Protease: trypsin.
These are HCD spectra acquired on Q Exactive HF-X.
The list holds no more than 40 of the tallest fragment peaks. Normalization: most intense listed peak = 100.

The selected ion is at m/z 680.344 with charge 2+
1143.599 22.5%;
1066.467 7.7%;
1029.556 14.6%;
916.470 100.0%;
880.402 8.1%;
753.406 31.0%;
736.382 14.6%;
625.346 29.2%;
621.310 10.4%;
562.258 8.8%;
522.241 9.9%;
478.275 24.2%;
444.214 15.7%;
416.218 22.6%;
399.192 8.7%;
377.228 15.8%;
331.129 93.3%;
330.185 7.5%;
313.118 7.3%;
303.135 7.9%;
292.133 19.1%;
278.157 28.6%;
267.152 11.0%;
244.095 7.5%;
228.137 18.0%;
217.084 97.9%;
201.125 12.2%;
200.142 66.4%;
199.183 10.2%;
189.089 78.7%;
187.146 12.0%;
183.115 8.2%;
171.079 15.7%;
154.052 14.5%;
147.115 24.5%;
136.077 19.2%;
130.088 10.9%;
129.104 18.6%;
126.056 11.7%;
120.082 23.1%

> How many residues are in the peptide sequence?
It contains 11 residues.

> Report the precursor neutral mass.
Applying (m/z − 1.00728) × 2 yields 1358.673 Da.

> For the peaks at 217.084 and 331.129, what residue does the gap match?
The two peaks differ by 114.045; this matches asparagine (N), residue mass 114.043.

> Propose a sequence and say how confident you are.
SENIYQFTVMK [99%]

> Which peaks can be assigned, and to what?
147.115 [y1], 278.157 [y2], 377.228 [y3], 478.275 [y4], 625.346 [y5], 753.406 [y6], 916.470 [y7], 1029.556 [y8], 1143.599 [y9], 217.084 [b2], 331.129 [b3], 444.214 [b4], 129.104 [y1-18], 130.088 [y1-17], 736.382 [y6-17], 313.118 [b3-18], 189.089 [a2], 303.135 [a3], 416.218 [a4], 183.115 [int(TV-18)], 200.142 [int(NI-28)], 201.125 [int(TV)], 228.137 [int(NI)], 244.095 [int(EN)], 292.133 [int(YQ)], 120.082 [Imm-F], 136.077 [Imm-Y]

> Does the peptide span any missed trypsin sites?
No.

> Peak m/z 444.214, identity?
What appears at m/z 444.214 is b4, namely the first 4 residues (SENI), charge 1+.